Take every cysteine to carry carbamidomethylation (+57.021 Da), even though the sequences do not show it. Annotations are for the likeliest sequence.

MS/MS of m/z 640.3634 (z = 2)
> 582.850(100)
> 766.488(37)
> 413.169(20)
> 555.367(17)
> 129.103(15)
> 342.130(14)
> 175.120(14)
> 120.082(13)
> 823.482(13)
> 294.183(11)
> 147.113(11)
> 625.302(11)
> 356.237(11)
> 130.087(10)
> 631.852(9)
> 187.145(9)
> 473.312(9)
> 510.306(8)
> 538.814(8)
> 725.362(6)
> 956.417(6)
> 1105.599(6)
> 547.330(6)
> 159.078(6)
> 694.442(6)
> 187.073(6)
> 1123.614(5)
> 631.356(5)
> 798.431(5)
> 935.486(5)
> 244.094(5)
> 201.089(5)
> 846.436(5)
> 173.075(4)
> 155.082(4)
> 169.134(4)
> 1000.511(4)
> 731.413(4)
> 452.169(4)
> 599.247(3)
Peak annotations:
  582.850 y11(2+)
  555.367 y5
  175.120 y1
  823.482 y7-NH3
  356.237 y6(2+)
  631.852 p-NH3(2+)
  510.306 y9-NH3(2+)
  538.814 y10-NH3(2+)
  725.362 b7
  1105.599 b11
  547.330 y10(2+)
  159.078 a2
  694.442 y6-NH3
  187.073 b2
  631.356 p-H2O(2+)
  244.094 b3
  155.082 internal GP
Ranked matches: {"DAGPVERPILGR": "99%"}
Formula: C55H94N18O17; Calculated mass: 1278.7044 Da; Explained intensity: 52%; Protein match: Obg-like ATPase 1 (YchF1, Q9SA73); Residues: 9-20; Taxon: Arabidopsis thaliana; Order not shown by the fragments: P4-E6, P8-G11

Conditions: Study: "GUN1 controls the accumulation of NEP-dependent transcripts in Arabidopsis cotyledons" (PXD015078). The specimen is from Arabidopsis thaliana. Cleavage enzyme: trypsin. Instrument | Q Exactive.